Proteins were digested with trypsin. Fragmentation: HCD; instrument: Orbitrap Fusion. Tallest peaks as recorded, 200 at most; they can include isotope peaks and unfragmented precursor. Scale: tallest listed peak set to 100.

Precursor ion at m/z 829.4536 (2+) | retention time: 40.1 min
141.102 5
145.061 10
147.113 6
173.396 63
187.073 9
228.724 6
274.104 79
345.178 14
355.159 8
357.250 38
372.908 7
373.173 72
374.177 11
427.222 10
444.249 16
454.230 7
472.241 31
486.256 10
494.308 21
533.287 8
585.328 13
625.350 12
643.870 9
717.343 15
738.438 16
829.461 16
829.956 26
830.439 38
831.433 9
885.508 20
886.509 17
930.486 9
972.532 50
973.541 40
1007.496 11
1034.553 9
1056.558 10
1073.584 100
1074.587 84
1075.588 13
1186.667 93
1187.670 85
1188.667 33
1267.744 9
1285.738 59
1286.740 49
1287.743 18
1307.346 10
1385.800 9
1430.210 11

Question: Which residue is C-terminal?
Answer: Lysine, symbol K.

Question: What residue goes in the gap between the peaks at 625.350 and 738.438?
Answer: Gap of 113.088 observed, consistent with residue mass 113.084 for leucine or isoleucine (L/I).

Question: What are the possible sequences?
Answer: SGEVVLTSFLMHPLK
P(correct): 0.99

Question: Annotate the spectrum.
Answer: 147.113 (y1), 357.250 (y3), 494.308 (y4), 625.350 (y5), 738.438 (y6), 885.508 (y7), 972.532 (y8), 1073.584 (y9), 1186.667 (y10), 1285.738 (y11), 145.061 (b2), 274.104 (b3), 373.173 (b4), 472.241 (b5), 585.328 (b6), 1056.558 (y9-NH3), 355.159 (b4-H2O), 454.230 (b5-H2O), 345.178 (a4), 444.249 (a5), 187.073 (internal-GE), 374.177 (b4 M+1), 886.509 (y7 M+1), 973.541 (y8 M+1), 1074.587 (y9 M+1), 1075.588 (y9 M+2), 1187.670 (y10 M+1), 1188.667 (y10 M+2), 1286.740 (y11 M+1), 1287.743 (y11 M+2)

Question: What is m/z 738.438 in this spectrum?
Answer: Peak m/z 738.438 -> y6: the last 6 residues (LMHPLK), charge 1+.